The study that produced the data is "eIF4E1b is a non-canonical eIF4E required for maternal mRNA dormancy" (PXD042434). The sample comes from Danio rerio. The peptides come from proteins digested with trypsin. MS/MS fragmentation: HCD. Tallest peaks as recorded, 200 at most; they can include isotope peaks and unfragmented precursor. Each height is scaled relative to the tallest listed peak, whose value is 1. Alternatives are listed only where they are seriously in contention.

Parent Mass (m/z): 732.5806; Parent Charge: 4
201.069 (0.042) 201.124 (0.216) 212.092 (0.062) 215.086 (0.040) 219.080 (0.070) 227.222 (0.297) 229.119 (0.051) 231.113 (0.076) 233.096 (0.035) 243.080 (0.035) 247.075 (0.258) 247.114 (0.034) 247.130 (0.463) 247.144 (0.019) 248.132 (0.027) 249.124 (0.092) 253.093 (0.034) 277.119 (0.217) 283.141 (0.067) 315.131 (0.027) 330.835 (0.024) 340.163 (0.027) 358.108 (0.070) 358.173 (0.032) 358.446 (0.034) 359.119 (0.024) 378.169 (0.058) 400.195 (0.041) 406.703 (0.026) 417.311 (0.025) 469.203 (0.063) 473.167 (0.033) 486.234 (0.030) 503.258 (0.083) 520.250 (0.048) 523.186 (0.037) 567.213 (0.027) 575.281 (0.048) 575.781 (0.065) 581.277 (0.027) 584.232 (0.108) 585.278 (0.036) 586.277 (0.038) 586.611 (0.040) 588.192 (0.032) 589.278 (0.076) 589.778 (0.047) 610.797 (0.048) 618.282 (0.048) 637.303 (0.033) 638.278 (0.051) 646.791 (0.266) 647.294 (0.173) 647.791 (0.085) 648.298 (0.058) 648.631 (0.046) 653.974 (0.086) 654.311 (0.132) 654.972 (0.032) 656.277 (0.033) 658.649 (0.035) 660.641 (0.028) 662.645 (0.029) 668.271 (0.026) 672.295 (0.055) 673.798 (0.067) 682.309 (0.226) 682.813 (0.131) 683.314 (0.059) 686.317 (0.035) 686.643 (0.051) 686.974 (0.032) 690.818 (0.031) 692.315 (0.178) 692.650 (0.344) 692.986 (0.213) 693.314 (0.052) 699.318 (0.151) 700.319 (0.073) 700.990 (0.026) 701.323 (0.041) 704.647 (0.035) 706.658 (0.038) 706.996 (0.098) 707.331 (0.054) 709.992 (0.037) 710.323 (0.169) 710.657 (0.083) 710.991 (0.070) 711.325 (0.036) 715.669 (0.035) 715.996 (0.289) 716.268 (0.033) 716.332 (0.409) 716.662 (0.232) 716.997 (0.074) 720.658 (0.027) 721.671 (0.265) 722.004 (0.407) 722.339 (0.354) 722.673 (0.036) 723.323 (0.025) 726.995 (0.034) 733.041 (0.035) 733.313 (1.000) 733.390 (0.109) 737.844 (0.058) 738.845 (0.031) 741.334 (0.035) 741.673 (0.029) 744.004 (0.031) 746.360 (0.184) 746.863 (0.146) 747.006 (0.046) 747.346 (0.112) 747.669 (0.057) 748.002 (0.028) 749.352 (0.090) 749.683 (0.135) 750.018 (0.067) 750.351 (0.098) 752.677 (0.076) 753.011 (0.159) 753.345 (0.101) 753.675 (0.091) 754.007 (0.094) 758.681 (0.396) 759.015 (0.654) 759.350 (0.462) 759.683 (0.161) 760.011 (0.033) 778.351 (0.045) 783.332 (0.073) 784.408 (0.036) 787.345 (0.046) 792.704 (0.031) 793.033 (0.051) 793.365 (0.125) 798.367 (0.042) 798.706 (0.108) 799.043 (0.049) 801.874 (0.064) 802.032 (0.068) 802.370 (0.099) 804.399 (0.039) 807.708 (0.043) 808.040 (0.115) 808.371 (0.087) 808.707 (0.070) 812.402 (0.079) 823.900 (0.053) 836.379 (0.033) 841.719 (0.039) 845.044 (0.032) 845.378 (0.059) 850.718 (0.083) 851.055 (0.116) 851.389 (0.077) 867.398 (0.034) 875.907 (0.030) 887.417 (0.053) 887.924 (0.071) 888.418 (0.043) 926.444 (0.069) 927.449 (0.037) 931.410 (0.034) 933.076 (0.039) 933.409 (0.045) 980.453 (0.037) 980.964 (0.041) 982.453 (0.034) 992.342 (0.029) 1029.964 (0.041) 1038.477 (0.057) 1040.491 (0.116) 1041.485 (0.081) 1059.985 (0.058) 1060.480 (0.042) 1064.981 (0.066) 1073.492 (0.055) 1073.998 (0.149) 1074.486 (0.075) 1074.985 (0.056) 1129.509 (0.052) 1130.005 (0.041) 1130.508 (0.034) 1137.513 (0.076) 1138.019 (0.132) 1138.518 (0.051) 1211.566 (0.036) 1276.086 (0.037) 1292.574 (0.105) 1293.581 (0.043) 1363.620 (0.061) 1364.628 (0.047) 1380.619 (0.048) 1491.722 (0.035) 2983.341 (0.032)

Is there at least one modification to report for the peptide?
Modifications to report: none.

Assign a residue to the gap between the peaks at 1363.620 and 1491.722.
A gap of 128.102 fits lysine (K), residue mass 128.095.

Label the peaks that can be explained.
y2 +DI	247.130
y3 +M	378.169
b3 +RNE	400.195
b5 +AN	585.278
b6 +N	699.318
b7 +I	812.402
b7++	406.703
b8 +N	926.444
b9 +N	1040.491
b10++ +H	589.278
b11 +D	1292.574
b11++	646.791
b12 +A	1363.620
b12++	682.309
b13 +K	1491.722
b13++	746.360
b16++ +PGQ	887.417
b18++ +GE	980.453
b18+++	653.974
b19+++ +D	692.315
b20++ +A	1073.492
b20+++	715.996
b21++ +Q	1137.513
b21+++	758.681
b22+++ +F	807.708
b23+++ +E	850.718
y2-H2O	229.119
b11-NH3++	638.278
b12-NH3++	673.798
b13-NH3++	737.844
b20-NH3++	1064.981
a7	784.408
int(PGQ)	283.141
int(NEA)	315.131
int(PGQG)	340.163
int(PGQGE)	469.203
int(FEMD)	523.186
int(PGQGED)	584.232
y2 M+1	248.132
b10++ M+1	589.778
b11++ M+1	647.294
b11++ M+2	647.791
b11++ M+3	648.298
b18+++ M+1	654.311
b12++ M+1	682.813
b12++ M+2	683.314
b19+++ M+1	692.650
b19+++ M+2	692.986
b19+++ M+3	693.314
b6 M+1	700.319
b6 M+2	701.323
b20+++ M+1	716.332
b20+++ M+2	716.662
b20+++ M+3	716.997
b13++ M+1	746.863
b21+++ M+1	759.015
b21+++ M+2	759.350
b21+++ M+3	759.683
b22+++ M+1	808.040
b22+++ M+2	808.371
b22+++ M+3	808.707
b23+++ M+1	851.055
b23+++ M+2	851.389
b16++ M+1	887.924
b16++ M+2	888.418
b8 M+1	927.449
b9 M+1	1041.485
b21++ M+1	1138.019
b21++ M+2	1138.518
b11 M+1	1293.581
b12 M+1	1364.628

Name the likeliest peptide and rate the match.
RNEANNINNHDAKPGQGEDAQFEMDI 99%

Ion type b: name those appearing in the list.
b3, b5, b6, b7, b8, b9, b10, b11, b12, b13, b16, b18, b19, b20, b21, b22 and b23.

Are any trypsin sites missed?
The peptide has 1, after R1.